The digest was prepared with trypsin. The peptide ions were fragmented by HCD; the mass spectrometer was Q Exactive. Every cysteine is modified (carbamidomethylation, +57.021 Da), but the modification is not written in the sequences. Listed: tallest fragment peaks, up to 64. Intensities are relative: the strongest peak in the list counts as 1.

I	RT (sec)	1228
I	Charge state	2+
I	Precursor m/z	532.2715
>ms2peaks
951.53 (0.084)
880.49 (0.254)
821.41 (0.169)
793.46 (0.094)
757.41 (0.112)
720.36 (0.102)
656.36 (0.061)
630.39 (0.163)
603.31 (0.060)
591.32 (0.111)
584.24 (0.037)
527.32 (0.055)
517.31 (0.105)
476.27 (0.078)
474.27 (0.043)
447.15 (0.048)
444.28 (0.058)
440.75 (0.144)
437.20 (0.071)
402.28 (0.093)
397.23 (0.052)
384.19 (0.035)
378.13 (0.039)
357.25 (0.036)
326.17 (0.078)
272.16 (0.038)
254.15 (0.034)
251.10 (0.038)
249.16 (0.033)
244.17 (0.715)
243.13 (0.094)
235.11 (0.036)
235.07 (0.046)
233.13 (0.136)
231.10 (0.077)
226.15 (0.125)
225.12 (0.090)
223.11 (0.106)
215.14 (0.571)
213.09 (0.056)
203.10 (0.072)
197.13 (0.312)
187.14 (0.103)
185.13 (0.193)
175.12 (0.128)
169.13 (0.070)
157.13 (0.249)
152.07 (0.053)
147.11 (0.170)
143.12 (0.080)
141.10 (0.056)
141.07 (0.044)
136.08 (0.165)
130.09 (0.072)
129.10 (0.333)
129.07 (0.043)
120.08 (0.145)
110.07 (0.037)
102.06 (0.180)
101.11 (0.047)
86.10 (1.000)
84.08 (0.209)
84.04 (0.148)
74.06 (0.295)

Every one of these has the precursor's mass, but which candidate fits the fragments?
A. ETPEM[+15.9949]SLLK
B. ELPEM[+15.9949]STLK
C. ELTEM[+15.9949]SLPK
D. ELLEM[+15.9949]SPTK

Answer: C, ELTEM[+15.9949]SLPK. Matched b and y ions by option: 2 for A, 3 for B, 8 for C and 3 for D.

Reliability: 99%
What each peak is:
74.06 → imm. T
84.04 → imm. E-H2O
84.08 → imm. K-NH3
86.10 → imm. L/I
101.11 → imm. K
102.06 → a1
129.10 → y1-H2O
130.09 → y1-NH3
147.11 → y1
203.10 → TE-CO internal
213.09 → TE-H2O internal
215.14 → a2
225.12 → b2-H2O
226.15 → y2-H2O
231.10 → TE internal
235.07 → M[+15.9949]S internal
243.13 → b2
244.17 → y2
326.17 → b3-H2O
357.25 → y3
378.13 → TEM[+15.9949] internal
444.28 → y4
527.32 → y5-CH4SO
591.32 → y5
656.36 → y6-CH4SO
720.36 → y6
757.41 → y7-CH4SO
821.41 → y7
Apparently also in the isolation window: LASYLDKVR (2+), giving y1 175.12, b2 185.13, b3 272.16, y3 402.28, y4 517.31, y5 630.39, y6 793.46, y7 880.49, y8 951.53